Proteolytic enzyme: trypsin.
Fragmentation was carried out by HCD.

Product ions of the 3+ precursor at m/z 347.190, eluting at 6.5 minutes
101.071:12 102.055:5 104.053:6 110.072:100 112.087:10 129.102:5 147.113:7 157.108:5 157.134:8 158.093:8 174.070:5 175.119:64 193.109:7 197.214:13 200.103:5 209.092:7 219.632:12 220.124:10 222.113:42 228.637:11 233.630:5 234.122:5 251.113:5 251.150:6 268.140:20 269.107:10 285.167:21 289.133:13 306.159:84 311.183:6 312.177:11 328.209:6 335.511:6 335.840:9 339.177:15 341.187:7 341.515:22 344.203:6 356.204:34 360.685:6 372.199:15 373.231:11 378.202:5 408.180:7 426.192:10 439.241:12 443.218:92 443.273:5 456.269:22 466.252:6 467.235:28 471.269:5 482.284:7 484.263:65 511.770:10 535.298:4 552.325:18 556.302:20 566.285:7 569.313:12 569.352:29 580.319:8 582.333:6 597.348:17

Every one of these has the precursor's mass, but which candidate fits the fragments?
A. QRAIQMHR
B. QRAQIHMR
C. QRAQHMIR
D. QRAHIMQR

Selected: B, QRAQIHMR. Matched fragment ions of the b and y series: 8 for A, 10 for B, 6 for C and 4 for D.

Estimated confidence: near certain, 99%
Labelled peaks: 101.071 = a1, 104.053 = immonium M, 110.072 = immonium H, 112.087 = immonium R-NH3, 157.108 = y1-H2O, 158.093 = y1-NH3, 175.119 = y1, 200.103 = int AQ, 222.113 = y3++, 233.630 = b4-H2O++, 234.122 = b4-NH3++, 251.150 = int IH, 268.140 = b2-NH3, 269.107 = int HM, 285.167 = b2, 289.133 = y2-NH3, 306.159 = y2, 328.209 = a3, 339.177 = b3-NH3, 341.187 = parent-H2O+++, 341.515 = parent-NH3+++, 356.204 = b3, 378.202 = y6++, 426.192 = y3-NH3, 443.218 = y3, 456.269 = a4, 466.252 = b4-H2O, 467.235 = b4-NH3, 484.263 = b4, 556.302 = y4, 569.352 = a5, 580.319 = b5-NH3, 597.348 = b5